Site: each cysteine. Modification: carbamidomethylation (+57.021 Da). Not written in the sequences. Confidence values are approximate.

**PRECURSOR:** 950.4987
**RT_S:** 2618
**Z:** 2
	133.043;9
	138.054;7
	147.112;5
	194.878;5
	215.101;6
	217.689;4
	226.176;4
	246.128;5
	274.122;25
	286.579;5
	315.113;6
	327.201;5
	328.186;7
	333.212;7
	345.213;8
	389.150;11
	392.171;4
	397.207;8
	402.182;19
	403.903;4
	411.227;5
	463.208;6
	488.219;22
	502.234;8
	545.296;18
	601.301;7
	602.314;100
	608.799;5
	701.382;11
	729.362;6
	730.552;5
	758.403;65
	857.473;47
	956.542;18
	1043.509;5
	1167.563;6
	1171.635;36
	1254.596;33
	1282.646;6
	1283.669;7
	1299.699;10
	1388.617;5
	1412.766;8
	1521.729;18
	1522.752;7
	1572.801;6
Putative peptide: VDLCLQSQVVGVGPDSVK (0.99)
Mods: only the fixed ones; Formula: C81H138N22O28S; Theoretical neutral mass: 1898.9772 Da; Error: +3.0 ppm; Explained intensity: 76%; Backbone bonds with an ion: 13 of 17; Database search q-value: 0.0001; Protein match: NADH:ubiquinone reductase (non-electrogenic) (TGGT1_209150, S7VS32); Protein positions: 334-351; Organism: Toxoplasma gondii
Fragment annotation:
ion	m/z
y_6	602.314
y_8	758.403
y_9	857.473
y_12	1171.635
internal-LC	274.122
b_4	488.219
internal-CLQ	402.182
y_5	545.296
y_10	956.542
internal-DLC	389.150
y_7	701.382
y_13	1299.699
imm(C(cam))	133.043
y_14	1412.766
internal-DLCL	502.234
y_3	333.212
b_3	328.186
b_5	601.301
y_15	1572.801
b_6	729.362
y_13-NH3	1282.646
b_2	215.101
b_9	1043.509
y_1	147.112
internal-LC-CO	246.128
internal-QVV	327.201

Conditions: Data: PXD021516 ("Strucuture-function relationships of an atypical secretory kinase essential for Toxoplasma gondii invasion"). The sample derives from Toxoplasma gondii GT1. Enzyme: trypsin. Data acquired on Q Exactive Plus.